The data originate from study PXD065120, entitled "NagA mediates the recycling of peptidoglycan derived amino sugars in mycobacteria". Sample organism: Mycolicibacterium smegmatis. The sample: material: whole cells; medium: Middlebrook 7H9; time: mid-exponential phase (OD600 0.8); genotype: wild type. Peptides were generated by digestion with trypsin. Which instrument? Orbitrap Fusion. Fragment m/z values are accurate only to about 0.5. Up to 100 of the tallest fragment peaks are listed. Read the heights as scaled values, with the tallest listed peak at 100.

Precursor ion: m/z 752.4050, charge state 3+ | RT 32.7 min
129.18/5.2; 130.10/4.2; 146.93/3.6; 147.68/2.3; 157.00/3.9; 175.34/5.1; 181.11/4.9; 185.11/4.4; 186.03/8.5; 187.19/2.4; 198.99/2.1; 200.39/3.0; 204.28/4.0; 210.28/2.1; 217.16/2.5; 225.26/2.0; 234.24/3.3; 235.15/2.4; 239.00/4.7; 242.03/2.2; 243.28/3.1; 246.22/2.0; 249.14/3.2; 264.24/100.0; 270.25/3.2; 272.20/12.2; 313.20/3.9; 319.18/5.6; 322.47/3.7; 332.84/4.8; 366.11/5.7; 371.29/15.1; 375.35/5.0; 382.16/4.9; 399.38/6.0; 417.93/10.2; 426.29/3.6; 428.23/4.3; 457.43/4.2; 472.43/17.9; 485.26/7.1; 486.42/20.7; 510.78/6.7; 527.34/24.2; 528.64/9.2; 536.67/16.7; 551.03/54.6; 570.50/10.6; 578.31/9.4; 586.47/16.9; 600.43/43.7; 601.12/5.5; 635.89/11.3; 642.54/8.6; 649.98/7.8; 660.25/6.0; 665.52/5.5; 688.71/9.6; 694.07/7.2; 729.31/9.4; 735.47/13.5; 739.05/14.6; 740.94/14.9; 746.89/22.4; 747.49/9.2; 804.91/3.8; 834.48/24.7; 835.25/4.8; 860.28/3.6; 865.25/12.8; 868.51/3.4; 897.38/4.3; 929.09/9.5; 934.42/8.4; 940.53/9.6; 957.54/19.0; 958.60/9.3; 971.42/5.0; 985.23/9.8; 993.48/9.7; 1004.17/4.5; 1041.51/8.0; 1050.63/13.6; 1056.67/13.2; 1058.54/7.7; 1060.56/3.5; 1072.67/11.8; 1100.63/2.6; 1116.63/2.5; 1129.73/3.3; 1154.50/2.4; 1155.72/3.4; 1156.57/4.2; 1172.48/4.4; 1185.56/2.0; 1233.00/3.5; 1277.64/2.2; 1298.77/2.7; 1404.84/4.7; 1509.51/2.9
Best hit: RIEHQVAHEVVSEVDVRPR
ID confidence: very high, 99%
Calculated monoisotopic mass: 2254.1931 Da
Mass error: +0.0 ppm
Matched intensity: 55%
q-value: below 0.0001
Protein: Putative ligase MSMEG_5435/MSMEI_5285 (MSMEG_5435, A0R3D6)
Organism: Mycolicibacterium smegmatis
Observed mass: 2254.193 Da
Residues whose order the peaks leave open: R1-I2, H4-Q5, S12-V14, P18-R19
Peak annotations: 129.18 [a1], 264.24 [y4(2+)], 270.25 [b2], 272.20 [y2], 332.84 [b5(2+)], 371.29 [a3 or y6(2+)], 399.38 [b3], 417.93 [b7(2+)], 428.23 [y3], 486.42 [b8(2+)], 527.34 [y4], 528.64 [y9(2+)], 551.03 [b9(2+)], 578.31 [y10(2+)], 600.43 [b10(2+)], 642.54 [y5], 649.98 [b11(2+)], 735.47 [a6], 746.89 [y13(2+)], 834.48 [b7], 865.25 [b15(2+)], 929.09 [y16(2+)], 940.53 [y8-NH3], 957.54 [y8], 958.60 [y8 iso1], 993.48 [y17(2+)], 1056.67 [y9], 1100.63 [b9], 1155.72 [y10], 1298.77 [b11]